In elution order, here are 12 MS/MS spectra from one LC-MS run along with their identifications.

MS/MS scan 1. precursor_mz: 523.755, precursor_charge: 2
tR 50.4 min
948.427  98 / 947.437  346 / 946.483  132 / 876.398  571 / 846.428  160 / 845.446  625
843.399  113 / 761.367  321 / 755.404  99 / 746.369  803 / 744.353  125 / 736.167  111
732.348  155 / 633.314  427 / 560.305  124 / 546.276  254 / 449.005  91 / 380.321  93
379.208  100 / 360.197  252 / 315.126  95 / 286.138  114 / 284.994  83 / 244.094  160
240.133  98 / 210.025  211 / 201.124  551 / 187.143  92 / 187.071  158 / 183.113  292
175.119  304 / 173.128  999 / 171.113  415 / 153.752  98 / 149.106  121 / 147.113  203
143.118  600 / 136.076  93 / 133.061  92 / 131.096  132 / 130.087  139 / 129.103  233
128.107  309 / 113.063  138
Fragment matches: 143.118 (a2); 876.398 (y7); 633.314 (y5); 171.113 (b2); 947.437 (y8); 761.367 (y6); 175.119 (y1); 546.276 (y4); 360.197 (y3); 744.353 (y6-NH3); 286.138 (b3)
Putative IDs:
* VADQSWGQR, very high, 99%
Explained intensity: 35%; From protein: VOC domain-containing protein (LOC112290555, A9T8B7); Residues: 116-124; Species: Physcomitrium patens

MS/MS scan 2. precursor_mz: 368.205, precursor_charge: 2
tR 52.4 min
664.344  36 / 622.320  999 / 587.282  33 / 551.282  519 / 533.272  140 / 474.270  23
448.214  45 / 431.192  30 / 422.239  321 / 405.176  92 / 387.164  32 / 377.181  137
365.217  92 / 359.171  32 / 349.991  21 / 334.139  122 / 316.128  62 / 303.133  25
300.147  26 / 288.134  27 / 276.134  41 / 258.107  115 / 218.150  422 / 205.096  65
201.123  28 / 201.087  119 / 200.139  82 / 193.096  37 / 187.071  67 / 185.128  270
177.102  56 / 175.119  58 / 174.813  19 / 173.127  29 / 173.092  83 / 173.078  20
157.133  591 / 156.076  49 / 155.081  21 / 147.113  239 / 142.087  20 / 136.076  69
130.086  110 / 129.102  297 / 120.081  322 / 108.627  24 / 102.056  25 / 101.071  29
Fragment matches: 622.320 (y6); 157.133 (a2); 551.282 (y5); 218.150 (y2); 120.081 (imm. F); 422.239 (y4); 129.102 (y1-H2O); 185.128 (b2); 147.113 (y1); 533.272 (y5-H2O); 334.139 (int. EGF); 201.087 (int. AE); 258.107 (int. AEG); 130.086 (y1-NH3); 405.176 (int. AEGF); 365.217 (y3); 173.092 (int. AE-CO); 200.139 (y2-H2O); 187.071 (int. EG); 205.096 (int. GF); 316.128 (int. EGF-H2O); 177.102 (int. GF-CO); 276.134 (int. GFA); 201.123 (y2-NH3); 102.056 (imm. E)
Putative IDs:
* IAEGFAK, very high, 99%
Explained intensity: 86%; From protein: Uncharacterized protein (LOC112291799, A0A2K1JIX3); Species: Physcomitrium patens

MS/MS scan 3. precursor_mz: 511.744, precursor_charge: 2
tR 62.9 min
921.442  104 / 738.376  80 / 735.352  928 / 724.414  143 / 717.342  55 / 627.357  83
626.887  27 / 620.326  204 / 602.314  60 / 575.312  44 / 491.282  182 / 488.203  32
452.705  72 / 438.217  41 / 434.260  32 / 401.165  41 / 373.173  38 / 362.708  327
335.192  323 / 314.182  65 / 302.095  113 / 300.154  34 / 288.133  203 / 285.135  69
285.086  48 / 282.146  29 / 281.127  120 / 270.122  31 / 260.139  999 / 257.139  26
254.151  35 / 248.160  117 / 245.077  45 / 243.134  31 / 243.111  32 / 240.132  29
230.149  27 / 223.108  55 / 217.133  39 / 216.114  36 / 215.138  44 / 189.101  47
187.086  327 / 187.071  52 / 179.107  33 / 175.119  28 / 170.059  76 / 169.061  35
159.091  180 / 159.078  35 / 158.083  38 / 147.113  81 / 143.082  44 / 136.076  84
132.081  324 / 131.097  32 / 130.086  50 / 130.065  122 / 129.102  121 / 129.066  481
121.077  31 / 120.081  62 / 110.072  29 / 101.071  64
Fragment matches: 260.139 (a2); 735.352 (y7); 335.192 (y3); 620.326 (y6); 288.133 (b2); 491.282 (y5); 159.091 (imm. W); 129.102 (y1-H2O); 248.160 (y2); 302.095 (int. DEG); 147.113 (y1); 452.705 (y8-NH3++); 602.314 (y6-H2O); 717.342 (y7-H2O); 187.071 (int. EG); 130.086 (y1-NH3); 245.077 (int. DE); 401.165 (int. DEGV); 373.173 (int. EGVS); 169.061 (int. EG-H2O); 159.078 (int. EG-CO); 434.260 (y4); 270.122 (b2-H2O); 230.149 (y2-H2O)
Putative IDs:
* TWDEGVSTK, very high, 99%
Explained intensity: 54%; From protein: Glutaredoxin-dependent peroxiredoxin (LOC112289125, A9RW02); Residues: 50-58; Species: Physcomitrium patens

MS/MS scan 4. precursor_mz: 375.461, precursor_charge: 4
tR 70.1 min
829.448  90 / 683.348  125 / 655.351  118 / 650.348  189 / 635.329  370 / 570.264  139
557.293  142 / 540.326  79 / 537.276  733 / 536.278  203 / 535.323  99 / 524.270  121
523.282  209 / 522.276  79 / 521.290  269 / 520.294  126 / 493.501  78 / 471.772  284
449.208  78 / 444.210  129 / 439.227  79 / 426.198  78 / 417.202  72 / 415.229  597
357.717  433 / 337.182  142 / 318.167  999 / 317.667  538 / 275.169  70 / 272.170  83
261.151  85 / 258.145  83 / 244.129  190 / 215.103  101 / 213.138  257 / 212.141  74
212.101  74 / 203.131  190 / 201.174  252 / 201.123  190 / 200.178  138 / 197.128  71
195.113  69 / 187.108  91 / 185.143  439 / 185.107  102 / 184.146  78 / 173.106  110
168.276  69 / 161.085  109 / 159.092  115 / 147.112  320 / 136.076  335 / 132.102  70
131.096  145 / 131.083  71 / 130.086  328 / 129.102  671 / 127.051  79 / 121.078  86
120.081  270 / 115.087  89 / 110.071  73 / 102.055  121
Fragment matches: 129.102 (y1-H2O); 415.229 (y7++); 357.717 (y6++); 130.086 (y1-NH3); 147.112 (y1); 471.772 (y8++); 244.129 (b2); 557.293 (b5); 444.210 (b4); 102.055 (imm. E); 829.448 (y7); 426.198 (b4-H2O)
Putative IDs:
* KDAELLDSRPNIK, very high, 99%
Explained intensity: 27%

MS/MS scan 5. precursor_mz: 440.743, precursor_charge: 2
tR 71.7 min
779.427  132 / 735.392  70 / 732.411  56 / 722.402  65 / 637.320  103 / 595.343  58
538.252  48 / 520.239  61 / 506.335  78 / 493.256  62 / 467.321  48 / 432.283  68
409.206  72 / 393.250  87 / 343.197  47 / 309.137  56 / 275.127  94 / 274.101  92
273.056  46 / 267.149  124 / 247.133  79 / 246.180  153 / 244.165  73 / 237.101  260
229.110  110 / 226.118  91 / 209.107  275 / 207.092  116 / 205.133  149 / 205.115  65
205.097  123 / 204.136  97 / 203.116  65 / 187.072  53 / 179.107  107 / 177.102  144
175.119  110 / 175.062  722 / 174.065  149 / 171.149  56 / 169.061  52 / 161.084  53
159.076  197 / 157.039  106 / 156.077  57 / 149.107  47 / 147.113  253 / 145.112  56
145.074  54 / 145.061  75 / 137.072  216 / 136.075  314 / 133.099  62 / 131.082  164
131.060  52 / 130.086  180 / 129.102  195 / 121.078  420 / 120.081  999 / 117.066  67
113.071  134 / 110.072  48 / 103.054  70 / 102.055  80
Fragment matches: 120.081 (imm. F); 147.113 (y1); 159.076 (b2); 129.102 (y1-H2O); 130.086 (y1-NH3); 131.082 (a2); 246.180 (y2); 779.427 (y7); 274.101 (int. GSE); 393.250 (y3); 102.055 (imm. E); 506.335 (y4); 722.402 (y6)
Putative IDs:
* TGSEIFVK, very high, 99%
Explained intensity: 32%; From protein: methylcrotonoyl-CoA carboxylase (LOC112280007, A0A2K1KVM1); Residues: 162-169; Species: Physcomitrium patens

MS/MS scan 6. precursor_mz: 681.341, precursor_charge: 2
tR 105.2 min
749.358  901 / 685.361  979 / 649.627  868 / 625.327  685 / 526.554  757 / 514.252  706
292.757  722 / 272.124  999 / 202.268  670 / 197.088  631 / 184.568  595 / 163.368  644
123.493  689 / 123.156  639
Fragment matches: 272.124 (b3); 685.361 (y7-CH4SO); 749.358 (y7); 514.252 (b5)
Putative IDs:
* VGDELVVDGGM[Oxidation]VR, high, 90%
Explained intensity: 34%

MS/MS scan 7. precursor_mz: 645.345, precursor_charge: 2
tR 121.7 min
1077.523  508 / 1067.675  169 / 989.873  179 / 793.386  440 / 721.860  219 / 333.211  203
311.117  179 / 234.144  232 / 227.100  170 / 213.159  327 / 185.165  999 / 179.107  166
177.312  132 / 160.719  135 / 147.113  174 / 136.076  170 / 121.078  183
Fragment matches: 185.165 (a2); 1077.523 (y10); 793.386 (y7); 213.159 (b2); 234.144 (y2); 333.211 (y3); 147.113 (y1)
Putative IDs:
* LVGNIEEAMVSK, high, 90%
Explained intensity: 63%; From protein: peptidylprolyl isomerase (LOC112286976, A0A7I4ELL7); Residues: 228-239; Species: Physcomitrium patens

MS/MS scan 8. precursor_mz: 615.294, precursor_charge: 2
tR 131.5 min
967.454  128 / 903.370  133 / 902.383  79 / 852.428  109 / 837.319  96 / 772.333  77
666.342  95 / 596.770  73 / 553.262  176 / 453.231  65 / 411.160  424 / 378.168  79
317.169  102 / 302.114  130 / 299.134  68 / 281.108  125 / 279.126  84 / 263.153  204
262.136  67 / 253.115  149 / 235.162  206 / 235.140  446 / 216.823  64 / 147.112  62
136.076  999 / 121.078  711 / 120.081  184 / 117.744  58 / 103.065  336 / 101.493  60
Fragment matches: 136.076 (imm. Y); 235.140 (a2); 553.262 (y4); 967.454 (y7); 852.428 (y6); 666.342 (y5); 378.168 (b3); 262.136 (y2); 147.112 (y1)
Putative IDs:
* YVDWLYQDK, very high, 99%
Explained intensity: 39%; From protein: Glucose-6-phosphate isomerase (LOC112278436, A0A2K1IAL8); Residues: 110-118; Species: Physcomitrium patens

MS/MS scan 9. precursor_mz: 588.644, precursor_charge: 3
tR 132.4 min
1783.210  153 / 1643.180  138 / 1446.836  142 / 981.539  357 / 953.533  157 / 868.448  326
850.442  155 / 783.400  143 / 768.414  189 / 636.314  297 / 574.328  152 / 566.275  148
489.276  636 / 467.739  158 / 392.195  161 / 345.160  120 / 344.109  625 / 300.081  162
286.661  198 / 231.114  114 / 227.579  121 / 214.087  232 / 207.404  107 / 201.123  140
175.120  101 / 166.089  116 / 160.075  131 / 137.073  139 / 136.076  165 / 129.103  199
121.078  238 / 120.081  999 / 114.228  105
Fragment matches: 120.081 (imm. F); 489.276 (y5); 981.539 (b9); 868.448 (b8); 636.314 (y6); 768.414 (y14++); 392.195 (y7++); 850.442 (b8-H2O); 201.123 (a2); 175.120 (y1)
Putative IDs:
* VELRPADSLFM[Oxidation]GGISR, high, 90%
Explained intensity: 46%; From protein: NAD(P)-binding domain-containing protein (LOC112292593, A0A7I4F661); Residues: 620-635; Species: Physcomitrium patens

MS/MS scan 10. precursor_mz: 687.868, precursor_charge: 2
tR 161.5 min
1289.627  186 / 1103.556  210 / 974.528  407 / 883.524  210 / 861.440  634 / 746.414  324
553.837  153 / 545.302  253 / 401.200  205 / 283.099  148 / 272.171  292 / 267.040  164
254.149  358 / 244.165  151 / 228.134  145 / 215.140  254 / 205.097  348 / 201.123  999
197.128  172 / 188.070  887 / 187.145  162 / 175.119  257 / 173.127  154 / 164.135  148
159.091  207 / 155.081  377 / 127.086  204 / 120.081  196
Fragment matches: 861.440 (y7); 974.528 (y8); 254.149 (b3-H2O); 746.414 (y6); 272.171 (y2); 175.119 (y1); 1103.556 (b10); 401.200 (b4); 120.081 (imm. F); 244.165 (a3)
Putative IDs:
* GTLEIDDFVIPR, high, 90%
Explained intensity: 37%; From protein: Gfo/Idh/MocA-like oxidoreductase N-terminal domain-containing protein (LOC112284113, A9TAR5); Residues: 256-267; Species: Physcomitrium patens

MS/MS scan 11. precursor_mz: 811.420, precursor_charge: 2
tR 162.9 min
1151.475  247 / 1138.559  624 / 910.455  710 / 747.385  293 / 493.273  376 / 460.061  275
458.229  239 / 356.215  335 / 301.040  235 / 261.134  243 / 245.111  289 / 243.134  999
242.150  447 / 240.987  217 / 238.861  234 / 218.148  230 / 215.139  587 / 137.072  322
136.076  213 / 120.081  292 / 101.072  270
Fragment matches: 243.134 (b2); 910.455 (y8); 1138.559 (y10); 215.139 (a2); 242.150 (int. LQ); 356.215 (b3); 747.385 (y7); 101.072 (imm. Q); 458.229 (y4-H2O); 218.148 (y2); 136.076 (imm. Y)
Putative IDs:
* LELQEVYSAIEEAK, high, 90%
Explained intensity: 64%; From protein: Nudix hydrolase domain-containing protein (LOC112282639, A9TLP4); Residues: 614-627; Species: Physcomitrium patens

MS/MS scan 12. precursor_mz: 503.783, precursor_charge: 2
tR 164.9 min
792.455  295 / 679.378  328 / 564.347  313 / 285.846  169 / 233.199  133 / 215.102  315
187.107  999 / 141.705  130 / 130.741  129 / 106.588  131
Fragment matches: 187.107 (a2); 679.378 (y5); 215.102 (b2); 564.347 (y4); 792.455 (y6)
Putative IDs:
* DVLDYLIR, high, 90%
Explained intensity: 76%; From protein: Spermatogenesis-associated protein 20-like TRX domain-containing protein (LOC112280049, A0A7I4D8I7); Residues: 396-403; Species: Physcomitrium patens

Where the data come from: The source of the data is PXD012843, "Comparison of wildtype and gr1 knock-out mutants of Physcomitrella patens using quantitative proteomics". Origin (species): Physcomitrium patens. The study asks how loss of the plastid/mitochondrial glutathione reductase GR1 affects the moss proteome and redox balance. Wild-type background (redox sensor line) and gr1 knockout protonema were metabolically labelled with 15N and mixed, under low light or after 1 h of high light, with one label swap per light condition. Conditions of this sample: material: protonema; treatment: high light; time: 1 h; mixed genotypes: wild type background (plastid roGFP2 sensor line) and gr1 knockout. The peptides come from proteins digested with trypsin. How were the spectra acquired? On Q Exactive, using HCD.